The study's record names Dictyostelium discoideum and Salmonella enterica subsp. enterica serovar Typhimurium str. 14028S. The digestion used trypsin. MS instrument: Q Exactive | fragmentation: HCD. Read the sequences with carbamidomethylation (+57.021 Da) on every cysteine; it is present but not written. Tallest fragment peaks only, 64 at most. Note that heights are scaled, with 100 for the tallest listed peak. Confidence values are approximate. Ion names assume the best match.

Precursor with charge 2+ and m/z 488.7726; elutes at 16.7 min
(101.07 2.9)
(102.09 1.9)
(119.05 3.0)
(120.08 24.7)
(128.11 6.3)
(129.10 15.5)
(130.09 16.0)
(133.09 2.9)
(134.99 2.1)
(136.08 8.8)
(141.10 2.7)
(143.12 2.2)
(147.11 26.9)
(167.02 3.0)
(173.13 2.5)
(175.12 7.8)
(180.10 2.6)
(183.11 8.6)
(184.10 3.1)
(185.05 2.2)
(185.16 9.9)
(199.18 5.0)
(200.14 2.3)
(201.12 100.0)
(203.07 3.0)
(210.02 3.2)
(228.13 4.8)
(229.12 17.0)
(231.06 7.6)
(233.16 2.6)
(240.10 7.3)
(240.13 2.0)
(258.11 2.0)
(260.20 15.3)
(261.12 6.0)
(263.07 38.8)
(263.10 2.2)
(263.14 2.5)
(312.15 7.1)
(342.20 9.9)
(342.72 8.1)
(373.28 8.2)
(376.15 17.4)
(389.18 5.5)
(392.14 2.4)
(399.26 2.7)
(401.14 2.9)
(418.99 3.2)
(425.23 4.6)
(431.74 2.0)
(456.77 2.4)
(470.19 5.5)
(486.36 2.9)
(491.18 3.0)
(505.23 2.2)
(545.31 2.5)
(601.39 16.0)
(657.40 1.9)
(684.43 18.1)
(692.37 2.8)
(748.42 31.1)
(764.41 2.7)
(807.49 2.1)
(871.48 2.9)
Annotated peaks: y1 +K (147.11); y2 +I (260.20); y3 +L (373.28); y4 +L (486.36); y5 +D (601.39); y6 +M(ox) (748.42); b2 +DL (229.12); b3 +M(ox) (376.15); b4 +D (491.18); y1-H2O (129.10); y1-NH3 (130.09); y6-CH4SO (684.43); b3-CH4SO (312.15); a2 (201.12); precursor-CH4SO^2+ (456.77); int(LM(ox)) (261.12); int(DLL) (342.20)
Candidate: DLM(ox)DLLIK (very strong, 99%)
Mods: oxidation on M3; Calculated monoisotopic mass: 975.5311 Da; Precursor error: -0.4 ppm; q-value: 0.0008; Source protein: Probable cytochrome P450 508A2 (cyp508A2-1, Q556M4); Organism: Dictyostelium discoideum